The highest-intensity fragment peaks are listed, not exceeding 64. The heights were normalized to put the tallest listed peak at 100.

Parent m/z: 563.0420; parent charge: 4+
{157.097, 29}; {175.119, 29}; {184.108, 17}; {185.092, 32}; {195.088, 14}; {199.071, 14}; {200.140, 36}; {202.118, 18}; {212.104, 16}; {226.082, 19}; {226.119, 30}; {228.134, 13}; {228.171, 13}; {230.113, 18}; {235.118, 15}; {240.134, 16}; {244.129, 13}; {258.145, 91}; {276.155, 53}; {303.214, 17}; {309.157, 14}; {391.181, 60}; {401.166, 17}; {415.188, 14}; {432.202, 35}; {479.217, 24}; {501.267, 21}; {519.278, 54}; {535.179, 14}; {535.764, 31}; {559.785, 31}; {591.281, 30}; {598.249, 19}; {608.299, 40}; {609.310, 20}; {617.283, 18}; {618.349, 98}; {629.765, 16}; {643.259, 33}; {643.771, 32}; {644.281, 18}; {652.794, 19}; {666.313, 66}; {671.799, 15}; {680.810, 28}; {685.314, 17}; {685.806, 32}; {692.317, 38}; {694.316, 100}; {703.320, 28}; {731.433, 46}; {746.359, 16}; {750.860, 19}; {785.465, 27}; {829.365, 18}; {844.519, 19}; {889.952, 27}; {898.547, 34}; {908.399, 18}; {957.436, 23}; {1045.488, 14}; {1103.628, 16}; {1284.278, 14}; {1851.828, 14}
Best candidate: [Carbamidomethyl]-ATNKYGTDHTSATLIVKDEK
Est. probability: 0.70
Other possibilities: none of these 0.30
Precursor neutral mass: 2248.139 Da
Explained peaks: 694.316: b13-H2O++, 618.349: y5, 258.145: y2-H2O, 391.181: y3, 519.278: y4, 276.155: y2, 731.433: y6, 703.320: b13++, 501.267: y4-H2O, 844.519: y7, 750.860: b14-H2O++, 652.794: b12++, 908.399: b8, 230.113: b2, 617.283: b11++, 644.281: b12-NH3++, 202.118: a2, 1103.628: y10, 212.104: b2-H2O, 309.157: b5-H2O++, 244.129: int(KD), 228.171: int(VK)

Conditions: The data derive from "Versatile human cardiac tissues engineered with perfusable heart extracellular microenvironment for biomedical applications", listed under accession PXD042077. Species sampled: Sus scrofa domesticus. Decellularized porcine heart extracellular matrix (HEM) hydrogel, used as a scaffold for engineered human cardiac tissues, was profiled by bottom-up proteomics. The design tests reproducibility across production batches from one donor (A#1–A#3) and across different donor hearts (A, B, C). The sample: material: decellularized heart extracellular matrix hydrogel. Proteins were cut into peptides with trypsin. Spectra were acquired by HCD fragmentation; the instrument was Q Exactive HF.